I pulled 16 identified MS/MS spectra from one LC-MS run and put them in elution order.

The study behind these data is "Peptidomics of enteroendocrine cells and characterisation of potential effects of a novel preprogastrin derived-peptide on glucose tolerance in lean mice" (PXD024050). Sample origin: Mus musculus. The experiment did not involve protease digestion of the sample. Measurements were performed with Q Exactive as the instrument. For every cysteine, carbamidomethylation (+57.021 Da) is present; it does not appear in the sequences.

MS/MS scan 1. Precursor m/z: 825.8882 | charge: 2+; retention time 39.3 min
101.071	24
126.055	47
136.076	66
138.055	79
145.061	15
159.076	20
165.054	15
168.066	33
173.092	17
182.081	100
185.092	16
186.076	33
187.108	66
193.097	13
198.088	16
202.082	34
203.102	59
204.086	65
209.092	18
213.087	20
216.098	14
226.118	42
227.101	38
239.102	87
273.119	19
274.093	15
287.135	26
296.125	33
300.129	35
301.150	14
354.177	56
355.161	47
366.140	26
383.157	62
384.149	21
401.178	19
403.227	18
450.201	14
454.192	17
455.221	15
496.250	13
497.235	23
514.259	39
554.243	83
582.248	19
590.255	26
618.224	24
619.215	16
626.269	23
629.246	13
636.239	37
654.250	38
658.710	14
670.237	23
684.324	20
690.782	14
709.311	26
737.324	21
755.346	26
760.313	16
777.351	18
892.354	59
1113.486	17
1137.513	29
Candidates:
#1 ITNGQPQQTTGAASGGY 0.90
Precursor neutral mass: 1649.762 Da
Marked peaks:
immonium Q: 101.071
immonium Y: 136.076
y1: 182.081
int(ASG-H2O): 198.088
int(SGG): 202.082
int(ASG): 216.098
y2: 239.102
int(TNG): 273.119
int(GAAS): 287.135
y3: 296.125
int(NGQ): 300.129
int(TGAA): 301.150
int(QPQ): 354.177
y4: 383.157
int(TNGQ): 401.178
y5: 454.192
int(PQQT): 455.221
b5-H2O: 496.250
b5-NH3: 497.235
b5: 514.259
y7: 582.248
y12: 1137.513

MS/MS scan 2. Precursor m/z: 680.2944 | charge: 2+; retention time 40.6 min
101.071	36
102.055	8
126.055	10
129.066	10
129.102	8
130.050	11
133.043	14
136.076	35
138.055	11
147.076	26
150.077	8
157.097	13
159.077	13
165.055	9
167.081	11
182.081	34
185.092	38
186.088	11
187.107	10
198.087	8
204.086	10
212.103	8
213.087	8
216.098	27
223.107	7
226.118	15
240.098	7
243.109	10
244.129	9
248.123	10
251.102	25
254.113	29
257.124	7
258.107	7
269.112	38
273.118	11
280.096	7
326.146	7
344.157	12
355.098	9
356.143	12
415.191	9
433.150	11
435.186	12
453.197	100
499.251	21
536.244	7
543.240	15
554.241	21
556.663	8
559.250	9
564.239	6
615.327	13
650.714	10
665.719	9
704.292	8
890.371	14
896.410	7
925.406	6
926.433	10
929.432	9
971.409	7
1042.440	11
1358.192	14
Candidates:
#1 SQQNTYGQPSSY 0.99
Precursor neutral mass: 1358.574 Da
Marked peaks:
immonium Q: 101.071
immonium Y: 136.076
y1: 182.081
b2-H2O: 198.087
b2: 216.098
y2-H2O: 251.102
y2: 269.112
b3-H2O: 326.146
b3: 344.157
y3: 356.143
y4-H2O: 435.186
y4: 453.197
b5: 559.250
b8-NH3: 890.371

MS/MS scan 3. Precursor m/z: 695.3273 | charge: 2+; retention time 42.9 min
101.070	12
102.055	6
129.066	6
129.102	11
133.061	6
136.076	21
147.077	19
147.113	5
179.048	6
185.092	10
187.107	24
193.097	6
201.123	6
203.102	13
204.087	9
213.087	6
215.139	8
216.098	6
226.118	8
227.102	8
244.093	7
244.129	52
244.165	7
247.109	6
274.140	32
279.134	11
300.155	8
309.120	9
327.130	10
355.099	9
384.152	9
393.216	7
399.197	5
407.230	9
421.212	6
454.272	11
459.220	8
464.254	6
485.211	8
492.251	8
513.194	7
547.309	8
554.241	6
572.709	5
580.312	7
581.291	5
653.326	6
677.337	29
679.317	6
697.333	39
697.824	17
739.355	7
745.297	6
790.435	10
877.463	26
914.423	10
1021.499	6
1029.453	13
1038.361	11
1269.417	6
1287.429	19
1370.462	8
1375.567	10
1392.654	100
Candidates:
#1 [Gln->pyro-Glu]-QSQGESGSVSVDVK 0.90
Precursor neutral mass: 1388.640 Da
Marked peaks:
immonium Q: 101.070
immonium E: 102.055
y1-H2O: 129.102
y1: 147.113
b3-H2O: 309.120
b3: 327.130
b4: 384.152
b5: 513.194
y5: 547.309
y8: 790.435
y9: 877.463
b11: 1029.453

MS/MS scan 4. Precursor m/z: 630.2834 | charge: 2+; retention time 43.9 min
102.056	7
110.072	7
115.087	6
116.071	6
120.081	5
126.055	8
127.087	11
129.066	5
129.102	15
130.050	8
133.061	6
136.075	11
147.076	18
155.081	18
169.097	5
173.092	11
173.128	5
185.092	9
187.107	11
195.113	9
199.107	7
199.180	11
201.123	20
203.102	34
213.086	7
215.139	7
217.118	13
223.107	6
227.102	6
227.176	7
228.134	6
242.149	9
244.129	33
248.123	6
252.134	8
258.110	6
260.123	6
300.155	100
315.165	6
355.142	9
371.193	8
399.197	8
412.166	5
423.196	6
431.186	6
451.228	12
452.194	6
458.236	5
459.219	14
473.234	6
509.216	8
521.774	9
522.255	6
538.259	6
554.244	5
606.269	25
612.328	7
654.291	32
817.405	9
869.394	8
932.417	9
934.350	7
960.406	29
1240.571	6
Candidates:
#1 GPPPPCPPCPPS 0.90
Precursor neutral mass: 1258.552 Da
Marked peaks:
a2: 127.087
b2: 155.081
y2-H2O: 185.092
y2: 203.102
b3: 252.134
y3: 300.155
int(PPC): 355.142
int(PPPC): 452.194
b6: 606.269
y6: 654.291
a9: 932.417
b9: 960.406

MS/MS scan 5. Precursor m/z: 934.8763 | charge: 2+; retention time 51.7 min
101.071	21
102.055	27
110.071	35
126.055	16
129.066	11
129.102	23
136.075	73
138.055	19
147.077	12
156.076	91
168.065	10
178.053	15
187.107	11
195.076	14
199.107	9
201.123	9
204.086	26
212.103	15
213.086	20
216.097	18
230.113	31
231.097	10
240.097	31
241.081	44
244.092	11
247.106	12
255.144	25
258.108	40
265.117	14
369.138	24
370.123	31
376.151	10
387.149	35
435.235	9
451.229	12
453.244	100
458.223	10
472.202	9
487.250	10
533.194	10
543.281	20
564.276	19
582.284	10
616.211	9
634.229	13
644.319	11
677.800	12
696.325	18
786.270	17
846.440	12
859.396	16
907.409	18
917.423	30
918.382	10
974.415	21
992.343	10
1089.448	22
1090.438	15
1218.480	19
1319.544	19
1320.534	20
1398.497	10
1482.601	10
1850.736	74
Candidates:
#1 QEEYTEDDYNEPTVH 0.99
Precursor neutral mass: 1867.738 Da
Marked peaks:
a1: 101.071
immonium E: 102.055
immonium H: 110.071
immonium Y: 136.075
y1: 156.076
int(PT): 199.107
int(TV): 201.123
int(TE-H2O): 213.086
int(NE-CO): 216.097
a2: 230.113
int(TE): 231.097
b2-H2O: 240.097
b2-NH3: 241.081
int(NE): 244.092
int(YT-H2O): 247.106
y2: 255.144
b2: 258.108
int(YT): 265.117
b3-H2O: 369.138
b3-NH3: 370.123
b3: 387.149
y4-H2O: 435.235
y4: 453.244
b4-NH3: 533.194
y5-H2O: 564.276
y5: 582.284
b5-NH3: 634.229
y6: 696.325
y7: 859.396
y8: 974.415
b8-H2O: 992.343
y9: 1089.448
y10: 1218.480
y11: 1319.544
b11-H2O: 1398.497
y12: 1482.601

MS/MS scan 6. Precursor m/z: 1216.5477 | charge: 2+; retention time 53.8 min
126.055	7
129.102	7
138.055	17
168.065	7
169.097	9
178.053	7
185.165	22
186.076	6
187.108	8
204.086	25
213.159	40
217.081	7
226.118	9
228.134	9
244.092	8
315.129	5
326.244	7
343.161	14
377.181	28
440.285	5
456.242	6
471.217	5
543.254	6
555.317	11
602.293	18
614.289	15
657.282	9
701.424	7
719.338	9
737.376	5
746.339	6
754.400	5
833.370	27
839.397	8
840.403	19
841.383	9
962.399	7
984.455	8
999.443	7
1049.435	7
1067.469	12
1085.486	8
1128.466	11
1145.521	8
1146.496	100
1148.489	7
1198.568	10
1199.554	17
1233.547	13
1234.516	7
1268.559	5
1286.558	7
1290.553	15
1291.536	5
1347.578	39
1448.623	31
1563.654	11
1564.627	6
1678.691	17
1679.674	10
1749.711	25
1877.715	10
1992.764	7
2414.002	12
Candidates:
#1 VLLNDQADDTGGSPSENRGAESEA 0.99
Precursor neutral mass: 2431.081 Da
Marked peaks:
a2: 185.165
b2: 213.159
int(DT): 217.081
int(LN): 228.134
int(DQ): 244.092
int(DQA): 315.129
b3: 326.244
int(LND): 343.161
b4: 440.285
int(LLND): 456.242
int(LNDQ): 471.217
b5: 555.317
y7: 719.338
b7-NH3: 737.376
b7: 754.400
y8: 833.370
y9: 962.399
b9: 984.455
b20++: 999.443
y10: 1049.435
y11: 1146.496
b12: 1199.554
y12: 1233.547
b13-H2O: 1268.559
y13: 1290.553
y14: 1347.578
y15: 1448.623
y16: 1563.654
y17: 1678.691
y18: 1749.711
y20: 1992.764

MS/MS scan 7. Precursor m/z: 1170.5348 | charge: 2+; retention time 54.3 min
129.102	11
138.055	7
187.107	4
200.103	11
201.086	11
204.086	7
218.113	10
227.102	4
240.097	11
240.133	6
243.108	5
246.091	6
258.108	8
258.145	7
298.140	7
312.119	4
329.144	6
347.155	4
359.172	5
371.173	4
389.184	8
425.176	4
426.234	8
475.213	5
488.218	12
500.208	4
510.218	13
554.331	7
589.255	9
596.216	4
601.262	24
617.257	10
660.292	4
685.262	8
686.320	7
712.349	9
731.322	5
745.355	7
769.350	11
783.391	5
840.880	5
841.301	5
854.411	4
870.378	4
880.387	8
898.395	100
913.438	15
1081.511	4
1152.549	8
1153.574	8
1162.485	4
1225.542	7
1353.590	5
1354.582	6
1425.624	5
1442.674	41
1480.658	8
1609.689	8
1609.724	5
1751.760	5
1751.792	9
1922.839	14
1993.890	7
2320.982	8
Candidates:
#1 KMEPDPAEPPSTTVEAANGAEQA 0.90
Precursor neutral mass: 2339.055 Da
Marked peaks:
y2-H2O: 200.103
y2-NH3: 201.086
y2: 218.113
int(EP): 227.102
int(EQ-H2O): 240.097
int(ANG): 243.108
int(EQ): 258.108
int(PAE): 298.140
y3-H2O: 329.144
y3: 347.155
b3-H2O: 371.173
b3: 389.184
y5: 475.213
int(PDPAE): 510.218
y6: 589.255
b5: 601.262
y7: 660.292
y8: 731.322
b7: 769.350
b16++: 840.880
b8-H2O: 880.387
b8: 898.395
y15: 1442.674
b15: 1609.724
b17: 1751.792
b20: 1993.890

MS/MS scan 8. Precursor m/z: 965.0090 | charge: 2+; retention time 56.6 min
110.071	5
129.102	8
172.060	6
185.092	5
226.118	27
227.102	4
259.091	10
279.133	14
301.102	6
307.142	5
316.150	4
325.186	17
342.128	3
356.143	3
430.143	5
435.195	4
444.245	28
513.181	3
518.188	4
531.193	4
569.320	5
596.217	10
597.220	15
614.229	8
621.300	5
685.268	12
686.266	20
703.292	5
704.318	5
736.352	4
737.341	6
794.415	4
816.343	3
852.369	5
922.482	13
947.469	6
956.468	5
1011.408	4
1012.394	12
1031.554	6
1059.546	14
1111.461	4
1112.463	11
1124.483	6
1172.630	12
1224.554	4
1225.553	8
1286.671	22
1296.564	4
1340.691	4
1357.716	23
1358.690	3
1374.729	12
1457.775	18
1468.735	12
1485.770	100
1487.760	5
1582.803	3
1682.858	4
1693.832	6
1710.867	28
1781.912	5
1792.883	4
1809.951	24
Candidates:
#1 AAGVRNPQQHLNAQPQVT 0.99
Precursor neutral mass: 1928.003 Da
Marked peaks:
immonium H: 110.071
int(PQ): 226.118
int(PQV): 325.186
y4: 444.245
b6: 569.320
b8: 794.415
b9: 922.482
a10: 1031.554
b10: 1059.546
b11: 1172.630
b12: 1286.671
b13-NH3: 1340.691
b13: 1357.716
a14: 1457.775
b14-NH3: 1468.735
b14: 1485.770
b15: 1582.803
b16-NH3: 1693.832
b16: 1710.867
b17: 1809.951

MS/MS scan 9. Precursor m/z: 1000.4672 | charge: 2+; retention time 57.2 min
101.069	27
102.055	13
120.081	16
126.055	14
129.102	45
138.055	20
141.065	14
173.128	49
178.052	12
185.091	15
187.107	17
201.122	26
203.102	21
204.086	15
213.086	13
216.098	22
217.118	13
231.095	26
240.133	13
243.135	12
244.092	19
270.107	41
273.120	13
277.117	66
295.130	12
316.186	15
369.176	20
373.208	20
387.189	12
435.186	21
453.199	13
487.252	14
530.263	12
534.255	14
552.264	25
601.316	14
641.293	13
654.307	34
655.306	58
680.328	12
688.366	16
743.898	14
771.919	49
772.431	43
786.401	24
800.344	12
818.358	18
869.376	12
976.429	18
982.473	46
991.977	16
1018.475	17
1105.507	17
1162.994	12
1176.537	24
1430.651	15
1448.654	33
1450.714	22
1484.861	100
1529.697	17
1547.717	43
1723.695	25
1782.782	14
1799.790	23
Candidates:
#1 TVGSKSQSNESAGSQVGTEF 0.90
Precursor neutral mass: 1998.920 Da
Marked peaks:
immonium Q: 101.069
immonium E: 102.055
immonium F: 120.081
a2: 173.128
b2: 201.122
int(SAG): 216.098
b3-H2O: 240.133
int(GSQ): 273.120
y2-H2O: 277.117
y2: 295.130
int(VGTE): 387.189
y4-H2O: 435.186
y4: 453.199
y5-H2O: 534.255
y5: 552.264
y6: 680.328
b7: 688.366
b10: 1018.475
b11: 1105.507
b12: 1176.537
b15-H2O: 1430.651
b15: 1448.654
b16-H2O: 1529.697
b16: 1547.717
y18-NH3: 1782.782
y18: 1799.790

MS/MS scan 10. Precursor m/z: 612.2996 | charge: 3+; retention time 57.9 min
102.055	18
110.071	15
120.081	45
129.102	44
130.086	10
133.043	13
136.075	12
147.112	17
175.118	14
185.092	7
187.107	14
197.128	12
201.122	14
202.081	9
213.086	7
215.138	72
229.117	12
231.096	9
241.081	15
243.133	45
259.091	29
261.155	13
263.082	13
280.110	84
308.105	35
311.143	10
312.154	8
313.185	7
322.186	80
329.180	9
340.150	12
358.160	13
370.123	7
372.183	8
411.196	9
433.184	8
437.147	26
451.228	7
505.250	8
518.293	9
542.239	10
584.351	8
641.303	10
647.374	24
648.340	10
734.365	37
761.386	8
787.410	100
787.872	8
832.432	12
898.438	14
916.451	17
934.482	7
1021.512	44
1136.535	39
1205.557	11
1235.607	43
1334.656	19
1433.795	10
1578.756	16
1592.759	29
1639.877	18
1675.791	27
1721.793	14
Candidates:
#1 LEEEVVDSSISEKENK 0.99
Precursor neutral mass: 1833.877 Da
Marked peaks:
immonium E: 102.055
y1-H2O: 129.102
y1-NH3: 130.086
y1: 147.112
a2: 215.138
b2: 243.133
y2: 261.155
int(EEV-H2O): 340.150
int(EEV): 358.160
y4: 518.293
y6: 734.365
b14++: 787.872
y8: 934.482
y9: 1021.512
y10: 1136.535
y11: 1235.607
y14: 1592.759
y15: 1721.793

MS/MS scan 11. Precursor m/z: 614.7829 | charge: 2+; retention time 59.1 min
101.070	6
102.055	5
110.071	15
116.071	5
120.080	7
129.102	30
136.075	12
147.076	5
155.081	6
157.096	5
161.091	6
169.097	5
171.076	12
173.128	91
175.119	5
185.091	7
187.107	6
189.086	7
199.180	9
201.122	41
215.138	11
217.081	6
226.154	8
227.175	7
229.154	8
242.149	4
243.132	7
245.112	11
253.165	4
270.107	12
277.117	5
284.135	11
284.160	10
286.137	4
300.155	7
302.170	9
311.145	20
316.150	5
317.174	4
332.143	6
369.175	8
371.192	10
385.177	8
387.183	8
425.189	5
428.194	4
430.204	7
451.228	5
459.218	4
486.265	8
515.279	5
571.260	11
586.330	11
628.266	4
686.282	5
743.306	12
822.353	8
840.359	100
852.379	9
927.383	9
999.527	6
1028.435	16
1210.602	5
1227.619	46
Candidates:
#1 SITSPGDWTAGH 0.99
Precursor neutral mass: 1227.551 Da
Marked peaks:
immonium H: 110.071
int(PG): 155.081
int(SP-CO): 157.096
int(TS-CO): 161.091
int(TS-H2O): 171.076
a2: 173.128
int(SP): 185.091
int(TS): 189.086
b2: 201.122
int(IT): 215.138
int(PGD): 270.107
y3: 284.135
b3-H2O: 284.160
int(TSP): 286.137
b3: 302.170
b4-H2O: 371.192
y4: 385.177
y5: 571.260
int(PGDWTA): 628.266
y6: 686.282
y7: 743.306
y8-H2O: 822.353
y8: 840.359
y9: 927.383
y10: 1028.435

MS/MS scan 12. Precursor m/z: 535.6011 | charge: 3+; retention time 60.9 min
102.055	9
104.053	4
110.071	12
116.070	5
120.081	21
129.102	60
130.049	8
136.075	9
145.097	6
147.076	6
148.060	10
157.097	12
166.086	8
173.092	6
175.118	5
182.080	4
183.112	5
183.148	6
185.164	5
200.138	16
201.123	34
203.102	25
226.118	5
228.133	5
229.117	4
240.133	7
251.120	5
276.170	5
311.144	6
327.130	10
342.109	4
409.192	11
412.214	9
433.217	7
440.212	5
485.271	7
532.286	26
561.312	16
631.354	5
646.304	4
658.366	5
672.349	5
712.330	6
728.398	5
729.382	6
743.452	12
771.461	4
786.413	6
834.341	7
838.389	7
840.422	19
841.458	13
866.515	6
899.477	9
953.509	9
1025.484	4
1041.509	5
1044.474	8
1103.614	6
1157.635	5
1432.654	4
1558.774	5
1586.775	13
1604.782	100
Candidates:
#1 RFEKPLEEKGEGGE 0.90
Precursor neutral mass: 1603.781 Da
Marked peaks:
immonium E: 102.055
immonium F: 120.081
y1-H2O: 130.049
y1: 148.060
b3: 433.217
b4: 561.312
b5: 658.366
b11++: 672.349
b13++: 729.382
a6: 743.452
b6: 771.461
y8: 834.341
y10: 1044.474
b9: 1157.635
p: 1604.782

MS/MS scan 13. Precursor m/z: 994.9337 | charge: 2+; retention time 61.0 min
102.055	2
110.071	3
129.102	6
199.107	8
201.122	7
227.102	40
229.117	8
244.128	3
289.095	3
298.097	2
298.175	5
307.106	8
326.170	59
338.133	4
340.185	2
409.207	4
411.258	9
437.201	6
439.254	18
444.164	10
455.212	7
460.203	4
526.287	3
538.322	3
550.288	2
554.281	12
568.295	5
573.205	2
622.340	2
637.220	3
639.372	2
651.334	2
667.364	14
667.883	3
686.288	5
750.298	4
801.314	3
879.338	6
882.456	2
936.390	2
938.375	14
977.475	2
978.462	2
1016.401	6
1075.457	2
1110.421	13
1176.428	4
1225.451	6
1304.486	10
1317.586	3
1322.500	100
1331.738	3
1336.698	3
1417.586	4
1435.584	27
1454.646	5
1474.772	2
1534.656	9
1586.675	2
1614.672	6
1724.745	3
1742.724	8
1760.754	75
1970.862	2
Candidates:
#1 VEPEVLPDGDHDLEHCQ 0.99
Precursor neutral mass: 1987.853 Da
Marked peaks:
immonium E: 102.055
immonium H: 110.071
int(EP-CO): 199.107
a2: 201.122
int(EP): 227.102
b2: 229.117
y2-H2O: 289.095
int(HC): 298.097
a3: 298.175
y2: 307.106
b3: 326.170
b4-H2O: 437.201
int(PEVL): 439.254
y3: 444.164
b4: 455.212
a5: 526.287
b5: 554.281
y4: 573.205
int(PDGDHD): 637.220
a6: 639.372
int(PEVLPD): 651.334
b6: 667.364
y5: 686.288
y6: 801.314
y16-H2O++: 936.390
y7: 938.375
y9: 1110.421
y10: 1225.451
y11-H2O: 1304.486
y11: 1322.500
y12-H2O: 1417.586
y12: 1435.584
y13: 1534.656
y15-H2O: 1742.724
y15: 1760.754

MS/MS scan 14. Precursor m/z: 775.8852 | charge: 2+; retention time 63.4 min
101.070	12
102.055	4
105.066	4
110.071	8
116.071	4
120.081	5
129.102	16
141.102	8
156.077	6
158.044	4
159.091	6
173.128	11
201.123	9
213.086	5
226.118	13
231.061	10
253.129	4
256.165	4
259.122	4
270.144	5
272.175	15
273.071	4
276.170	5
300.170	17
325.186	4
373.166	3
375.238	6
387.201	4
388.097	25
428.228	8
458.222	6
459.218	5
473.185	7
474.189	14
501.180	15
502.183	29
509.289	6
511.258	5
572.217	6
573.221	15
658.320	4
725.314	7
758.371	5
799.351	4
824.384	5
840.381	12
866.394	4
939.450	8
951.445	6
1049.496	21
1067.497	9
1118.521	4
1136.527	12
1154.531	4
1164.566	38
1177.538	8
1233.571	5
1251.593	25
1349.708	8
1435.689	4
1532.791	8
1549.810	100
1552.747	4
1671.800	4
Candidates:
#1 LWSPQVSEDGKAHP 0.99
Precursor neutral mass: 1549.756 Da
Marked peaks:
immonium Q: 101.070
immonium E: 102.055
immonium H: 110.071
y1: 116.071
immonium W: 159.091
y2: 253.129
a2: 272.175
b2: 300.170
int(PQV): 325.186
b3: 387.201
y5: 509.289
y8: 840.381
y9: 939.450
y10-H2O: 1049.496
y10: 1067.497
y11: 1164.566
y12-H2O: 1233.571
y12: 1251.593
b13: 1435.689

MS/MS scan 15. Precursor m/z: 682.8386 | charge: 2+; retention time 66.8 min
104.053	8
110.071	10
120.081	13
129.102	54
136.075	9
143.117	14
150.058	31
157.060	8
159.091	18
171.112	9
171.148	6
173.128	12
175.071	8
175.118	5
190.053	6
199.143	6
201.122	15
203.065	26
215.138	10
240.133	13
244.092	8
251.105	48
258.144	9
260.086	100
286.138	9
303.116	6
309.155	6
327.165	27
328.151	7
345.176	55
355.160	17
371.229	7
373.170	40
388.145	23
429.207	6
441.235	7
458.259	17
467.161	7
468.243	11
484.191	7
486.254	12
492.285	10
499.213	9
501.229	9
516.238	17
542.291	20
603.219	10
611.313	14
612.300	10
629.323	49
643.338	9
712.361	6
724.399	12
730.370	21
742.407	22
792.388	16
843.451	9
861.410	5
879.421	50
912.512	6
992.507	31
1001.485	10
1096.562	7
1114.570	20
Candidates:
#1 SDGLLSGNEKITM 0.99
Precursor neutral mass: 1363.663 Da
Marked peaks:
immonium M: 104.053
int(GL-CO): 143.117
y1: 150.058
int(GL): 171.112
int(LS-CO): 173.128
a2: 175.071
int(LS): 201.122
b2: 203.065
int(IT): 215.138
int(EK-H2O): 240.133
int(NE): 244.092
y2: 251.105
int(EK): 258.144
b3: 260.086
int(DGL): 286.138
a4: 345.176
b4-H2O: 355.160
int(EKI): 371.229
b4: 373.170
int(SGNE): 388.145
int(GNEK): 429.207
a5: 458.259
b5-H2O: 468.243
b5: 486.254
y4: 492.285
b7-H2O: 612.300
y7: 792.388
y8-H2O: 861.410
y8: 879.421
y9: 992.507
b10: 1001.485
b11-H2O: 1096.562
b11: 1114.570

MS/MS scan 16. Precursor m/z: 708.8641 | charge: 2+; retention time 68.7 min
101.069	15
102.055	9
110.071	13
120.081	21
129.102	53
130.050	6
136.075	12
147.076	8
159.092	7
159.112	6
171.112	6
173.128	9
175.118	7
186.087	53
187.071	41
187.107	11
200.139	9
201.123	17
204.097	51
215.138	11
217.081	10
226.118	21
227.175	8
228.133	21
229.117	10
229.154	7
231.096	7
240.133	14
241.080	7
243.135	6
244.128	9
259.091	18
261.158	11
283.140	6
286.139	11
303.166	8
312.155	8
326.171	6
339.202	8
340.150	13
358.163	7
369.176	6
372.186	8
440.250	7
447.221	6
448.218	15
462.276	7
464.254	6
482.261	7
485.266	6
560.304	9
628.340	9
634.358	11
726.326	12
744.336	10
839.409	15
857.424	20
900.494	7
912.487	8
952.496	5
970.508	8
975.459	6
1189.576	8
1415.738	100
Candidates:
#1 EEVEGSLLLGSVQG 0.99
Precursor neutral mass: 1415.714 Da
Marked peaks:
a1: 102.055
y2-H2O: 186.087
y2-NH3: 187.071
y2: 204.097
int(GSV-H2O): 226.118
a2: 231.096
b2-H2O: 241.080
int(GSV): 244.128
b2: 259.091
y3-NH3: 286.139
y3: 303.166
b3-H2O: 340.150
b3: 358.163
y4-H2O: 372.186
y5: 447.221
y6: 560.304
b7-H2O: 726.326
b7: 744.336
b8-H2O: 839.409
b8: 857.424
b9-H2O: 952.496
b9: 970.508